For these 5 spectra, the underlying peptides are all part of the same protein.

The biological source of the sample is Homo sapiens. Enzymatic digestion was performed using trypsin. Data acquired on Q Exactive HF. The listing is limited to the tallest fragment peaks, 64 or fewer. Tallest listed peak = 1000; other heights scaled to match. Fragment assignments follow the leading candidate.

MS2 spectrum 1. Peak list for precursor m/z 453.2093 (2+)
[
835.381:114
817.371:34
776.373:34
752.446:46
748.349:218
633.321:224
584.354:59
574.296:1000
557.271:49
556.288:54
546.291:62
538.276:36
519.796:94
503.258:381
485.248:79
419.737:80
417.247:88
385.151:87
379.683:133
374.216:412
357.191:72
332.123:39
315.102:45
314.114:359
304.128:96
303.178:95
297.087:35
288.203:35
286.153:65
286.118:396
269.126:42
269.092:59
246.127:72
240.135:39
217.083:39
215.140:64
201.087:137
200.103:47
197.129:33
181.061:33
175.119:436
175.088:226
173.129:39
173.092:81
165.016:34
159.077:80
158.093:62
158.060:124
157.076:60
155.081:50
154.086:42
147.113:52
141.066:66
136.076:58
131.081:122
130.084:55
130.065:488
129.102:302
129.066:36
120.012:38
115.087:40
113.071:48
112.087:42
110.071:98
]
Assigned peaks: 175.12 y1; 303.18 y2; 374.22 y3; 503.26 y4; 574.30 y5; 776.37 y6; 332.12 b2; 158.09 y1-17; 286.15 y2-17; 357.19 y3-17; 485.25 y4-18; 556.29 y5-18; 557.27 y5-17; 379.68 y6-18^2; 314.11 b2-18; 385.15 b3-18; 304.13 a2; 173.09 int. AE-28; 200.10 int. AQ; 201.09 int. AE; 112.09 imm. R-17
ID: EW[Oxidation]AEAQR
Confidence: probable, 90%
Alternative assignments: none

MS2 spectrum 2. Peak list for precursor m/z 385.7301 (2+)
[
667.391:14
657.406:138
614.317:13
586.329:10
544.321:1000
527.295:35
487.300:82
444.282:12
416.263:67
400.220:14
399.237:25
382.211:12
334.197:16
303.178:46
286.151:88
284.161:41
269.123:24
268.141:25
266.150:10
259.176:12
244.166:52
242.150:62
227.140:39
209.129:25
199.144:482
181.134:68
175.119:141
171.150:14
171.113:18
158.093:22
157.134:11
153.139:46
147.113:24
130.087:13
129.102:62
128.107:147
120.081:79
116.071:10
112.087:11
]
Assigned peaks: 175.12 y1; 303.18 y2; 416.26 y3; 487.30 y4; 544.32 y5; 657.41 y6; 227.14 b2; 284.16 b3; 158.09 y1-17; 286.15 y2-17; 399.24 y3-17; 527.30 y5-17; 209.13 b2-18; 266.15 b3-18; 199.14 a2; 171.11 int. LG; 242.15 int. IQ; 112.09 imm. R-17
ID: [Acetyl]-ALGAIQR
Confidence: probable, 85%
Alternative assignments: none

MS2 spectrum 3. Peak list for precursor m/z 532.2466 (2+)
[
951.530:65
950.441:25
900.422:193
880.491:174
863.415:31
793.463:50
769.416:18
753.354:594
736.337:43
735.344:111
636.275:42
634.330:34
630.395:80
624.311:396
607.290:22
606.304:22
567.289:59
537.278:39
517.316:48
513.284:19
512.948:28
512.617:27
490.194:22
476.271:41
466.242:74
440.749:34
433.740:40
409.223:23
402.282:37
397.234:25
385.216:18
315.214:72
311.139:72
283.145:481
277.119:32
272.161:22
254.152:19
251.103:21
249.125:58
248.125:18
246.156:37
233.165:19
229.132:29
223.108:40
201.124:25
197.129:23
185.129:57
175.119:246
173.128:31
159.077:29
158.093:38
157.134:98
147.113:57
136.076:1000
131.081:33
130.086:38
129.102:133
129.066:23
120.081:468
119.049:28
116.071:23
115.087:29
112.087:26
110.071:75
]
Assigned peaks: 175.12 y1; 246.16 y2; 409.22 y3; 466.24 y4; 567.29 y5; 624.31 y6; 753.35 y7; 900.42 y8; 311.14 b2; 158.09 y1-17; 229.13 y2-17; 606.30 y6-18; 607.29 y6-17; 735.34 y7-18; 283.15 a2; 131.08 int. GT-28; 159.08 int. GT; 249.13 int. FE-28; 277.12 int. FE; 112.09 imm. R-17; 120.08 imm. F; 136.08 imm. Y
ID: YFEGTGYAR
Confidence: confident, 99%
Alternative assignments: none

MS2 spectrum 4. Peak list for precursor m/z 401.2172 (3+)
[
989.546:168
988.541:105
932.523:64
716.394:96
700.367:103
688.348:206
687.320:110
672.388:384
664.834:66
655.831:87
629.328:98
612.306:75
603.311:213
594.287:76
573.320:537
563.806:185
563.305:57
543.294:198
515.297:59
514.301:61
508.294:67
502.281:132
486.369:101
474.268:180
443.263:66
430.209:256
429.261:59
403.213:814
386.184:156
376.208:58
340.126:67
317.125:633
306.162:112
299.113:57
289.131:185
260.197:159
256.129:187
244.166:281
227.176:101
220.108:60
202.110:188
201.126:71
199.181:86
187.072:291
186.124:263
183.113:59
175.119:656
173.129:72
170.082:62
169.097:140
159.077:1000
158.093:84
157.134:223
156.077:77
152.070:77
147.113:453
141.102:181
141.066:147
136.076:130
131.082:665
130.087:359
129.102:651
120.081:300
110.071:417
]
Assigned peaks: 175.12 y1; 306.16 y2; 403.21 y3; 202.11 y3^2; 502.28 y4; 573.32 y5; 672.39 y6; 429.26 y7^2; 508.29 y9^2; 187.07 b2; 629.33 b6; 700.37 b7; 158.09 y1-17; 289.13 y2-17; 386.18 y3-17; 612.31 b6-17; 159.08 a2; 443.26 int. ASK[Carbamidomethyl]V
ID: DAASK[Carbamidomethyl]VAVPMR
Confidence: probable, 85%
Alternative assignments: none

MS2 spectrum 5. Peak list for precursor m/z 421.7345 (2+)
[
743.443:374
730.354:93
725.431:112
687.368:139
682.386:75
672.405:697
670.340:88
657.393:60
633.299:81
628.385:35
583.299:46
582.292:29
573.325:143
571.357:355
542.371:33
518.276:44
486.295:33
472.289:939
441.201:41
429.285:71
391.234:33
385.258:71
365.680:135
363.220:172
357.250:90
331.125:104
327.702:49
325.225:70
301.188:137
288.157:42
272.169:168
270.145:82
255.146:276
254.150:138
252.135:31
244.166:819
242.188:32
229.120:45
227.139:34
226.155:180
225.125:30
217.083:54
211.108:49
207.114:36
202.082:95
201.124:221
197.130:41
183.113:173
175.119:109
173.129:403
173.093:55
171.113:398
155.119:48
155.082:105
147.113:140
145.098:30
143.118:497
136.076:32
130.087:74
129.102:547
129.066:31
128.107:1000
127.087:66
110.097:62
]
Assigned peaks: 147.11 y1; 244.17 y2; 357.25 y3; 486.30 y4; 573.33 y5; 687.37 y6; 270.15 b2; 129.10 y1-18; 130.09 y1-17; 226.16 y2-18; 227.14 y2-17; 670.34 y6-17; 252.14 b2-18; 128.11 a1; 331.13 int. NSE
ID: [Acetyl]-LNSELPK
Confidence: probable, 90%
Alternative assignments: none

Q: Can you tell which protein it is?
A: Laminin subunit alpha-3 (LAMA3, Q16787).